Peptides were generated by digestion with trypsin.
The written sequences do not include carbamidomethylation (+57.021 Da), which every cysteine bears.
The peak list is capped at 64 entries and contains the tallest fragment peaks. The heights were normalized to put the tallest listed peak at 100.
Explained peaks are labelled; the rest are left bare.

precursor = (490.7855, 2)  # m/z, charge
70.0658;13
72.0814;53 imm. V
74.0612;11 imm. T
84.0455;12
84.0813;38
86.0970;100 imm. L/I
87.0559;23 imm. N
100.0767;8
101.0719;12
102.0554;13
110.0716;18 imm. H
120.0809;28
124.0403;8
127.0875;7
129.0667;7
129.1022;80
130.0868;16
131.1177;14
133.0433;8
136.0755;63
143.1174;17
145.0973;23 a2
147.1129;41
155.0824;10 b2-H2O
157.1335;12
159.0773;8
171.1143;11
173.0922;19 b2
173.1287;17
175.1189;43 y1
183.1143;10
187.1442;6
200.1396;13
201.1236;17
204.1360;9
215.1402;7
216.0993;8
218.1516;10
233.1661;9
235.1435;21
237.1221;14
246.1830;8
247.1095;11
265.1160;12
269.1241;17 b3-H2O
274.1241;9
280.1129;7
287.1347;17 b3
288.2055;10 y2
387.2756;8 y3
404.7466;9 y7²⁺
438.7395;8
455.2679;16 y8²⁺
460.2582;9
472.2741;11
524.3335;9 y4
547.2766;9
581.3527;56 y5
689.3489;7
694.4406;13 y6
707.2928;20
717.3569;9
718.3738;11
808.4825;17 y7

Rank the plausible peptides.
ATNLGHVIR, very strong

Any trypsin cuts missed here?
Zero.

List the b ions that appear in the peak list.
b2 and b3.

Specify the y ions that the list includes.
y1, y2, y3, y4, y5, y6, y7 and y8.

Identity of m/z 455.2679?
The signal at m/z 455.2679 is annotated y8²⁺: the last 8 residues (TNLGHVIR), charge 2+.